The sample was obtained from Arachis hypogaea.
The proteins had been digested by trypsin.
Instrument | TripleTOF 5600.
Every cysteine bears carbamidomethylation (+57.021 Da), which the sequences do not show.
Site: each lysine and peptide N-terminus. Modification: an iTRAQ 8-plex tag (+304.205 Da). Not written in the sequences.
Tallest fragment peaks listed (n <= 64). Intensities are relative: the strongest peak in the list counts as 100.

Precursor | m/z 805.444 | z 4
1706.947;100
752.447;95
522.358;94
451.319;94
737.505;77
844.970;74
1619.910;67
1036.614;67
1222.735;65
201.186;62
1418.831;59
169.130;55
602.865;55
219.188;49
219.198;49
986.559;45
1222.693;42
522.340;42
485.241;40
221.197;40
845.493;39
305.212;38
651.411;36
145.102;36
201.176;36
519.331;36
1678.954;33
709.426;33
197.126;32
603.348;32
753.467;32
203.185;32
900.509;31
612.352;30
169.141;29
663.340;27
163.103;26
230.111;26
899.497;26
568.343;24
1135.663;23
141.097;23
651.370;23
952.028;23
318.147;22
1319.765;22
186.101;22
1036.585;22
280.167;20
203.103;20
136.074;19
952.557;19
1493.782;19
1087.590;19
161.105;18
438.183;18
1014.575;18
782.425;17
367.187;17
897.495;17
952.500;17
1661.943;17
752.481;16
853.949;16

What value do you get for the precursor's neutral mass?
3217.747 Da, i.e. (m/z − 1.00728) × 4.

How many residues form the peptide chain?
Its length is 23 residues.

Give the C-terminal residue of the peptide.
K, that is, lysine.

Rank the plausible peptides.
1. KSPDVSPVSGGSPVTQTSFTEAK (0.99)

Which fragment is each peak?
m/z 197.126: internal-PV
m/z 230.111: internal-TQ
m/z 305.212: whole tag
m/z 451.319: y1
m/z 522.358: y2
m/z 568.343: b5²⁺
m/z 602.865: b6-H2O²⁺
m/z 603.348: b6-NH3²⁺
m/z 651.411: y3
m/z 737.505: b1
m/z 752.447: y4
m/z 844.970: b12-H2O²⁺
m/z 899.497: y5
m/z 952.028: b14²⁺
m/z 986.559: y6
m/z 1036.614: b4
m/z 1087.590: y7
m/z 1222.735: b6
m/z 1319.765: b7
m/z 1418.831: b8
m/z 1619.910: b11
m/z 1678.954: a12
m/z 1706.947: b12